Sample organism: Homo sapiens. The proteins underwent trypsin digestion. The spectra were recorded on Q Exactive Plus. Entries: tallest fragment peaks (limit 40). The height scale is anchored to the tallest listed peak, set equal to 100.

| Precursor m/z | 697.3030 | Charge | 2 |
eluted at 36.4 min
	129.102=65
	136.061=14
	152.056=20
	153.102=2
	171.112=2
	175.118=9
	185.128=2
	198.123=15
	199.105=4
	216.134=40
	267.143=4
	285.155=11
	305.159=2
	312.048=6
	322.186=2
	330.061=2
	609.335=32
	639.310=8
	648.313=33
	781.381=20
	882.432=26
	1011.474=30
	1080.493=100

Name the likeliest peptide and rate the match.
SKS(ph)ETGDSSIFR, probability 0.98

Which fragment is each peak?
175.118 -> y1, 322.186 -> y2, 609.335 -> y5, 781.381 -> y7, 882.432 -> y8, 1011.474 -> y9, 216.134 -> b2, 305.159 -> y2-NH3, 1080.493 -> y10-H3PO4, 198.123 -> b2-H2O, 199.105 -> b2-NH3, 285.155 -> b3-H3PO4, 648.313 -> p-H3PO4 2+

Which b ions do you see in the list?
b2.

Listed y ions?
y1, y2, y5, y7, y8 and y9.

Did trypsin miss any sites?
The count is 1, after K2.

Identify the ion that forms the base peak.
The peak at m/z 1080.493 is y10-H3PO4: the last 10 residues (SETGDSSIFR), charge 1+ after loss of phosphoric acid.